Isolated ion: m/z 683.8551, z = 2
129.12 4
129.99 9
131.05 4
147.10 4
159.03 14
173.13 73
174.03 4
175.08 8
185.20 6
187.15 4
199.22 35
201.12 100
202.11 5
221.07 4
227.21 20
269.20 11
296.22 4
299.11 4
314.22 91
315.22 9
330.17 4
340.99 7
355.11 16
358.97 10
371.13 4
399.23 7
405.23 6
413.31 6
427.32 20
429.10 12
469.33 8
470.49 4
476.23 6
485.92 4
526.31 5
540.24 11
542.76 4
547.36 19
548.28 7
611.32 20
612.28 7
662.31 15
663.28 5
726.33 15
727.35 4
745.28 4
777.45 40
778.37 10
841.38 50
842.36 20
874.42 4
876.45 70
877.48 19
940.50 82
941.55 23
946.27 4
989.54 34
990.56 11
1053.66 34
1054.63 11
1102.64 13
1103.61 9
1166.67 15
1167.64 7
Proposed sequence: SILIVDDAAFM(+15.99)R
Assignment confidence: firm, 99%
PTMs: oxidation on M11
Precursor mass error: -0.4 ppm
Bonds covered: 9 of 11
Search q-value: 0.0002
Protein's organism: Ruminiclostridium cellulolyticum
Precursor neutral mass: 1365.696 Da
Annotated peaks:
m/z 173.13: a2
m/z 175.08: y1
m/z 201.12: b2
m/z 296.22: b3-18
m/z 314.22: b3
m/z 399.23: a4
m/z 427.32: b4
m/z 469.33: y3
m/z 526.31: b5
m/z 540.24: y4
m/z 611.32: y5
m/z 612.28: y5 isotope
m/z 726.33: y6
m/z 727.35: y6 isotope
m/z 841.38: y7
m/z 842.36: y7 isotope
m/z 940.50: y8
m/z 941.55: y8 isotope
m/z 1053.66: y9
m/z 1054.63: y9 isotope
m/z 1166.67: y10
m/z 1167.64: y10 isotope

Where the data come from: Sample conditions: organism: Ruminiclostridium cellulolyticum + Desulfovibrio vulgaris + Methanospirillum hungatei + Methanosaeta concilii; strain: H10 + Hildenborough + JF-1 + GP6; material: cells (quad-culture cell pellet); medium: modified VM medium with 10 g/L cellulose. The protease here was trypsin. The measurements used LTQ Orbitrap Elite as the mass spectrometer and HCD for fragmentation. Fragment masses are of low resolution, good to about 0.5 m/z.